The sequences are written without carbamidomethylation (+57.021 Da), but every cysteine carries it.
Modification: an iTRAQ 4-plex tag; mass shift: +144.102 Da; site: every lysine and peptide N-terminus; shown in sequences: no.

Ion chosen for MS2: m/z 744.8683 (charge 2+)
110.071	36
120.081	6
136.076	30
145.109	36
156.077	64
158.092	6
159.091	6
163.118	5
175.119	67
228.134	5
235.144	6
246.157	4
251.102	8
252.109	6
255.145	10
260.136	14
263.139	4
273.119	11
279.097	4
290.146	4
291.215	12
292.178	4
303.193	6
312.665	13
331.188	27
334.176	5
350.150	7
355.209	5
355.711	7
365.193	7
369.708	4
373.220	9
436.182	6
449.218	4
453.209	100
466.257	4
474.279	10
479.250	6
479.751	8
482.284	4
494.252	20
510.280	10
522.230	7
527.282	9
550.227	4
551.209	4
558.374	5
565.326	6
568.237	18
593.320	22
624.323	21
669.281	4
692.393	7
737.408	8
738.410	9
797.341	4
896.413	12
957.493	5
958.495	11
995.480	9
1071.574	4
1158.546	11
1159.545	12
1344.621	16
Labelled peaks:
136.076: Y immonium
145.109: intact tag
158.092: y1-NH3
159.091: W immonium
175.119: y1
228.134: int VQ
235.144: int YV-CO
251.102: int DY-CO
263.139: int YV
273.119: y2-NH3
279.097: int DY
290.146: y2
303.193: a1
331.188: b1
436.182: y3-NH3
453.209: y3
466.257: a2
494.252: b2
550.227: y4-H2O
551.209: y4-NH3
565.326: a3
568.237: y4
593.320: b3
669.281: y5
692.393: b4
797.341: y6
896.413: y7
995.480: y8
1158.546: y9
1159.545: y9 M+1
Likeliest peptide: WYVVQTDYDR
Reliability: confident, 99%
Modified residues: only the fixed ones | Monoisotopic mass: 1487.7167 Da | Matched intensity: 56% | Bonds covered: 9 of 9 | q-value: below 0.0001 | From protein: Acid ceramidase (Asah1, Q3U8A7) | Order taken from the database: none

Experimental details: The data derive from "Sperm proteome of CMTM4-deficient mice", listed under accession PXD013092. This one is from Mus musculus. Proteins were subjected to digestion with trypsin. Acquisition was done on Q Exactive.